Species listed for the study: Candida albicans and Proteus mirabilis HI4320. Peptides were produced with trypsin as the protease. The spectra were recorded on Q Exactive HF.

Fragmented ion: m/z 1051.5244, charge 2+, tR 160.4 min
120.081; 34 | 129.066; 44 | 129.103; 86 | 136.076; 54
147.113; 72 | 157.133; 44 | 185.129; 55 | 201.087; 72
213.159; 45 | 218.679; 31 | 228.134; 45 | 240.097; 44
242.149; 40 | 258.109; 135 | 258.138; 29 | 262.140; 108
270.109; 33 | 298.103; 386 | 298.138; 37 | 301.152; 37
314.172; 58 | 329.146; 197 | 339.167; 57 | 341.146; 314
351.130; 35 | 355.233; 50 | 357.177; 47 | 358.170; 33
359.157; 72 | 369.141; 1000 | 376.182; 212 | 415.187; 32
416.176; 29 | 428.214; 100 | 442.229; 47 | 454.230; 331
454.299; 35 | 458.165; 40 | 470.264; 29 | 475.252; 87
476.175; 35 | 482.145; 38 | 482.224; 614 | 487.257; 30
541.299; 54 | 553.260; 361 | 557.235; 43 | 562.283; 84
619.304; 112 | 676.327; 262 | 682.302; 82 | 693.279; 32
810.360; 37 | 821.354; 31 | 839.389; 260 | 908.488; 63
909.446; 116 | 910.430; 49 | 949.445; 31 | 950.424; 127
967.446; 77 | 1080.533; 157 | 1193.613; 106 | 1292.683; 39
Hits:
- (-17.03)-QDAAIAEQVIIQYGGSVNDK (firm)
PTMs: cyclisation to pyroglutamate on the N-terminus
Backbone bonds with an ion: 17 of 19
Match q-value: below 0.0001
Precursor neutral mass: 2101.034 Da
Stretches of unproven order: Q1-A3
Fragment assignments: {"y1-18": 129.10, "imm. Y": 136.08, "y1": 147.11, "internal AI-28": 157.13, "internal AI": 185.13, "internal AE": 201.09, "internal VI": 213.16, "internal QV": 228.13, "internal EQ-18": 240.10, "internal IQ": 242.15, "internal EQ": 258.11, "y2": 262.14, "a3": 270.11, "b3": 298.10, "internal SVN": 301.15, "internal IAE": 314.17, "internal AEQ": 329.15, "internal EQV-18": 339.17, "a4": 341.15, "b4-18": 351.13, "internal IIQ": 355.23, "internal EQV": 357.18, "y3-18": 358.17, "y3-17": 359.16, "b4": 369.14, "y3": 376.18, "internal SVND": 416.18, "internal AEQV": 428.21, "internal IAEQ": 442.23, "a5": 454.23, "internal QVII": 454.30, "internal EQVI": 470.26, "y4": 475.25, "b5": 482.22, "b6": 553.26, "y5": 562.28, "y6": 619.30, "y7": 676.33, "b7": 682.30, "b8": 810.36, "y8": 839.39, "y9-18": 949.45, "y9-17": 950.42, "y9": 967.45, "y10": 1080.53, "y11": 1193.61, "y12": 1292.68}